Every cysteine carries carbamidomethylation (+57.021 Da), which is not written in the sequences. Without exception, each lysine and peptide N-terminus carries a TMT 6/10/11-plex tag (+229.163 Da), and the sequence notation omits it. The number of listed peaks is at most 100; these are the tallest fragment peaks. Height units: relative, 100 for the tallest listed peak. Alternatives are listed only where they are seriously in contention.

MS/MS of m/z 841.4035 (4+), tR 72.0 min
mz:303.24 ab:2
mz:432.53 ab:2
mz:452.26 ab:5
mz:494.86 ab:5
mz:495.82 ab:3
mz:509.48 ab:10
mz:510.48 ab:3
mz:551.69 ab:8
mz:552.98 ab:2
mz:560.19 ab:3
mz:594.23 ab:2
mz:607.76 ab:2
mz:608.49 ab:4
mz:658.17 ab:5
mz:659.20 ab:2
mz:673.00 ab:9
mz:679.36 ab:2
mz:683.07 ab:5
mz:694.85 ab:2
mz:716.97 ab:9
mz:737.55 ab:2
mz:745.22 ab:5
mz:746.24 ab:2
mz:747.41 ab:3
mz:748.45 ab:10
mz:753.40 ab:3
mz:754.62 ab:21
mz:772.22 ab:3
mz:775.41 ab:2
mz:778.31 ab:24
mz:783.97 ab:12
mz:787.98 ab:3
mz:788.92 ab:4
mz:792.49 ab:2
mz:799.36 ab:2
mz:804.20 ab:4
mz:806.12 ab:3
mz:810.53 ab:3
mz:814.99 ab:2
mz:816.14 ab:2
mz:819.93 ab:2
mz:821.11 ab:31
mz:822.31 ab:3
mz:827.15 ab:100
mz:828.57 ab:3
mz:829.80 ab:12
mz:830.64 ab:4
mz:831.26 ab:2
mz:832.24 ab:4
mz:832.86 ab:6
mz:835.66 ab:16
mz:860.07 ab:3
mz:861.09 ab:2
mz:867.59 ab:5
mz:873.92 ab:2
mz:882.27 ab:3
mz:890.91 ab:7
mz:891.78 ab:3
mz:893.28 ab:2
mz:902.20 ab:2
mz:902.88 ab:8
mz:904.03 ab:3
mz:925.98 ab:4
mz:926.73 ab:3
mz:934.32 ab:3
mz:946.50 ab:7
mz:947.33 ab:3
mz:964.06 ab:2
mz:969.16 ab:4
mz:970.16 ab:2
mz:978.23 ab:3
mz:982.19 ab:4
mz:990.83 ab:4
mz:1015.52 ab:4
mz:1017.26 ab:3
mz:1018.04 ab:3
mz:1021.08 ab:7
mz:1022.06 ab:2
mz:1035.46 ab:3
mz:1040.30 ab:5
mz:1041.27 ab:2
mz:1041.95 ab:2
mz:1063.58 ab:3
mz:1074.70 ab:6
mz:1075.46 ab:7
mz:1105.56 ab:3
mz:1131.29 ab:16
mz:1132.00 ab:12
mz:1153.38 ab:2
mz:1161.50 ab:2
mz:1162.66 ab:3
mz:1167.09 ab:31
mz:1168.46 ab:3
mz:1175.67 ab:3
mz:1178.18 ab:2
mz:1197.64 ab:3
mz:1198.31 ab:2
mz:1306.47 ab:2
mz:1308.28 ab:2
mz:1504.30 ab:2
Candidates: {"EDSTTFANREDSVVAETQLASHSPEEQR": "highly likely, 90%"}
Modifications: only the fixed ones; Formula: C136[13C]4H221N40[15N]O55; Calculated monoisotopic mass: 3361.5861 Da; Error: -0.4 ppm; Bond coverage: 4 of 27; Taxon: Mus musculus; Order taken from the database: E1-D11, S12-Q18, L19-A20, S21-S23, P24-R28
Marked peaks: 658.17 [y5]; 659.20 [y5 M+1]; 748.45 [b11++]; 902.88 [b23+++]; 1105.56 [b18++]; 1197.64 [b20++]

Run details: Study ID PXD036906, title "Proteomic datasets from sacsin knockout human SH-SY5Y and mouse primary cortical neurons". Species sampled: Mus musculus. The peptides come from proteins digested with trypsin. Frag. method: CID. Fragment m/z values are accurate only to about 0.5.